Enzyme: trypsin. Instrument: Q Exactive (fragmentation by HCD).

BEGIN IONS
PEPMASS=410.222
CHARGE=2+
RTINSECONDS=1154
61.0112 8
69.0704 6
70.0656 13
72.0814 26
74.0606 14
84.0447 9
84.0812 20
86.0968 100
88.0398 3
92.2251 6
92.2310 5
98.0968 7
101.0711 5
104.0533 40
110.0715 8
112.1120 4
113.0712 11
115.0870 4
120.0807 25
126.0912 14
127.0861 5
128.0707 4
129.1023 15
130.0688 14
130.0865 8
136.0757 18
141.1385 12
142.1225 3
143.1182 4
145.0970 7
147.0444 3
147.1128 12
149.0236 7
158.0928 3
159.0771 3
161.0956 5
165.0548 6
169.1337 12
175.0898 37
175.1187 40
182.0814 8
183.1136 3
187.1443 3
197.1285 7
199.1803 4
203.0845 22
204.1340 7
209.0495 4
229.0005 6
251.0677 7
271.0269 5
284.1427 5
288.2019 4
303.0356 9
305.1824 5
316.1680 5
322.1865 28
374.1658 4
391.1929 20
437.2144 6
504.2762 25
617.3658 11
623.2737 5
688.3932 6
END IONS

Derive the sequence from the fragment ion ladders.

At charge 2+, a precursor m/z of 410.222 gives a neutral mass of 818.429 Da.

From a start of water plus a proton (19.018), the y ions read from the C-terminal end:
y1 175.1187: +156.1009 = R
y3 391.1929: +216.0742 = maybe C + L/I, or D + T, or E + S; order not shown
y4 504.2762: +113.0833 = L/I
y5 617.3658: +113.0896 = L/I
y6 688.3932: +71.0274 = A
The last y ion falls 131.04 short of MH+, which corresponds to M

From a start of one proton (1.007), the b ions read from the N-terminal end:
b2 203.0845: +202.0772 = maybe A + M, or C + V, or D + S, or T + T; order not shown
b3 316.1680: +113.0835 = L/I

Together the steps give MALL(216.0742 Da)R, with each open stretch written as its mass. I and L are not distinguished.

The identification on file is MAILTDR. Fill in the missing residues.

The gap of 216.0742 is TD, calculated 216.075.
Total: 818.432 Da calculated, 818.429 Da from the precursor.

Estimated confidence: confident, 98%
Peak annotations:
86.10 → immonium L/I
104.05 → immonium M
175.12 → y_1
175.09 → a_2
504.28 → y_4
203.08 → b_2
391.19 → y_3
74.06 → immonium T
617.37 → y_5
688.39 → y_6
316.17 → b_3
374.17 → y_3-NH3
158.09 → y_1-NH3
88.04 → immonium D